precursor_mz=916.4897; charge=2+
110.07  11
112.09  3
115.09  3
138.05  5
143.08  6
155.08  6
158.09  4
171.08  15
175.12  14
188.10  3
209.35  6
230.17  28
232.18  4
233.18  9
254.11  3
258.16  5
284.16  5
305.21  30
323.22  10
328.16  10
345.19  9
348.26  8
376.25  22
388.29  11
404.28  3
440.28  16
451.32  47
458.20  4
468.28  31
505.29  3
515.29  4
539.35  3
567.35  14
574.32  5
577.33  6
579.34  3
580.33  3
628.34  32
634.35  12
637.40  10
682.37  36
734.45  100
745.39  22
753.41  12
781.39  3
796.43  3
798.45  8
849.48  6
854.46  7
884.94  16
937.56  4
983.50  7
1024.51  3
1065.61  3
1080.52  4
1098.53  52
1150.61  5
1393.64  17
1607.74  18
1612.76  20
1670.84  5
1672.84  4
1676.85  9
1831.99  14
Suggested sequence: [TMTpro]-YVDATEDPWK[TMTpro]
Estimated confidence: 0.99
Runners-up: -
Mods: a TMTpro tag on the N-terminus and a TMTpro tag on K10
Chemical formula: C72[13C]14H128N14[15N]4O25
Matched intensity: 49%
Bond coverage: 9 of 9
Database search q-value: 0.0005
Protein match: S-formylglutathione hydrolase (ESD, P10768)
Residues: 106-115
Order not shown by the fragments: none
Peak labels: 451.32 = y1 +K[TMTpro]; 637.40 = y2 +W; 734.45 = y3 +P; 849.48 = y4 +D; 1150.61 = y7 +ATE; 468.28 = b1 +[TMTpro]-Y; 567.35 = b2 +V; 682.37 = b3 +D; 753.41 = b4 +A; 854.46 = b5 +T; 983.50 = b6 +E; 1098.53 = b7 +D; 1080.52 = b7-H2O; 440.28 = a1; 539.35 = a2; 1831.99 = p; 305.21 = intact tag

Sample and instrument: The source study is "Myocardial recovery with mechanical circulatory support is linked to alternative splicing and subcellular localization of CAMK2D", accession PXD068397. Material from Homo sapiens was analysed. Cleaved with trypsin. Acquisition was done on Q Exactive HF-X. These are deconvoluted peaks, so an ion of higher charge, the precursor included, can appear at its 1+ m/z.